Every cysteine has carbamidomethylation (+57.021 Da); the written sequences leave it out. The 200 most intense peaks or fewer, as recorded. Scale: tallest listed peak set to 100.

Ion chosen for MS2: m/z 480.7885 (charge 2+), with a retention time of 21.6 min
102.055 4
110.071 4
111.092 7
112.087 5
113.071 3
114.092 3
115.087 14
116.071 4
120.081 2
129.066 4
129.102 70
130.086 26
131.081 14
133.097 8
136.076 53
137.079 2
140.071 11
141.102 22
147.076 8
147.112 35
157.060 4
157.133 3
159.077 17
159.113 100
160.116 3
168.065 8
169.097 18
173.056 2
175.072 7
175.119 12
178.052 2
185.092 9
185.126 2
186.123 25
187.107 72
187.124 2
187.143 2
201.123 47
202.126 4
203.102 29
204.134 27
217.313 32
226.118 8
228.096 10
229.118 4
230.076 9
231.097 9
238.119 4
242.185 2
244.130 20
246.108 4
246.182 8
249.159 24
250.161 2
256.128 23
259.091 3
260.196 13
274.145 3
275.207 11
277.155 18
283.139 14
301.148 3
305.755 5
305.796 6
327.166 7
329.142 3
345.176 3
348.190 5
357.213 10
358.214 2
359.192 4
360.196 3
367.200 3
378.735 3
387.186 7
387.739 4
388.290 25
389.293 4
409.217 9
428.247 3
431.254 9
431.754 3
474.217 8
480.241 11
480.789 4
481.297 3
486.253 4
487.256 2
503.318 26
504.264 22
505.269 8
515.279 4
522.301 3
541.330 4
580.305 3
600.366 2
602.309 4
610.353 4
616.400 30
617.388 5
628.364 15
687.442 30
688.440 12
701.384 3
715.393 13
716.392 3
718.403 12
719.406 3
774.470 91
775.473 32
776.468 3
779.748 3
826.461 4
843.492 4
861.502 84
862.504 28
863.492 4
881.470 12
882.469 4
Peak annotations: 147.112 is y1, 260.196 is y2, 388.290 is y3, 503.318 is y4, 616.400 is y5, 687.442 is y6, 774.470 is y7, 387.739 is y7(2+), 861.502 is y8, 431.254 is y8(2+), 187.107 is b2, 345.176 is b4, 701.384 is b7, 129.102 is y1-H2O, 130.086 is y1-NH3, 242.185 is y2-H2O, 378.735 is y7-H2O(2+), 843.492 is y8-H2O, 169.097 is b2-H2O, 256.128 is b3-H2O, 327.166 is b4-H2O, 159.113 is a2, 480.789 is precursor(2+), 131.081 is internal SA-CO, 147.076 is internal SS-CO, 157.060 is internal SS-H2O, 157.133 is internal AL-CO, 159.077 is internal SA, 175.072 is internal SS, 185.126 is internal AL, 201.123 is internal LD-CO, 228.096 is internal SSA-H2O, 229.118 is internal LD, 244.130 is internal DK, 246.108 is internal SSA, 357.213 is internal LDK, 359.192 is internal SSAL, 387.186 is internal SALD, 428.247 is internal ALDK, 160.116 is a2 isotope, 202.126 is internal LD-CO isotope, 358.214 is internal LDK isotope, 389.293 is y3 isotope, 431.754 is y8(2+) isotope, 688.440 is y6 isotope, 775.473 is y7 isotope, 862.504 is y8 isotope
Peptide call: VSSALDKLK (very high, 99%)
Modified residues: none
Elemental formula: C42H77N11O14
Theoretical neutral mass: 959.5651 Da
Share of listed intensity explained: 61%
Backbone bonds with an ion: 8 of 8
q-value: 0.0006
From protein: Apolipoprotein C-I (APOC1, P02654)
Taxon: Homo sapiens
Measured neutral mass: 959.562 Da
Termini: one end was not made by the enzyme

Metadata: Source species: Homo sapiens. Recorded for this sample: material: HDL from plasma; clinical group: hemodialysis, non-diabetic. Protein digestion was performed with trypsin. What were the spectra measured on? Q Exactive.